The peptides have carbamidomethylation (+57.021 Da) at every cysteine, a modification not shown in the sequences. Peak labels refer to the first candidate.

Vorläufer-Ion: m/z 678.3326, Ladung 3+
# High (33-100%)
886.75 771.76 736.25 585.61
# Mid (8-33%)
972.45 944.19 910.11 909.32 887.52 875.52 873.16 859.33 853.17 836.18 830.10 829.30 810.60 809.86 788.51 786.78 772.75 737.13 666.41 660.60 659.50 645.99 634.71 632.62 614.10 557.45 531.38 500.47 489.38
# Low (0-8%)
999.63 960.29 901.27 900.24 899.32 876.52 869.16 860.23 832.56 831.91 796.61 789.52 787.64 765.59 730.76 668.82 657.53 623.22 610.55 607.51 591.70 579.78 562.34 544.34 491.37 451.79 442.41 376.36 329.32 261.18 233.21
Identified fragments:
376.36 → y4
489.38 → y5
659.50 → y7
788.51 → y8
875.52 → y9
531.38 → y10++
796.61 → y15++
853.17 → y16++
329.32 → b3
442.41 → b4
557.45 → b5
972.45 → b9
579.78 → b10++
829.30 → b15++
873.16 → b16++
944.19 → b18++
660.60 → y7 isotope
789.52 → y8 isotope
876.52 → y9 isotope
Peptide call: SQILDDDGQWSEGLISAAK [confident, 99%]
Modifications: none
Molecular formula: C87H137N23O33
Mass error: +0.5 ppm
Backbone bonds with an ion: 11 of 18
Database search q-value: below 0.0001
Measured neutral mass: 2031.976 Da
Order not fixed by the main ion series: S1-I3, D6-Q9, G13-L14

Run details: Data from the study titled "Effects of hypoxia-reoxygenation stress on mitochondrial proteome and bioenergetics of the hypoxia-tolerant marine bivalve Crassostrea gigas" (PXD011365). Organism(s): Magallana gigas. Sample details: material: gill mitochondria; extract: phosphoprotein-enriched mitochondrial proteins. Protease for the digest: trypsin. Fragment masses are of low resolution, good to about 0.5 m/z.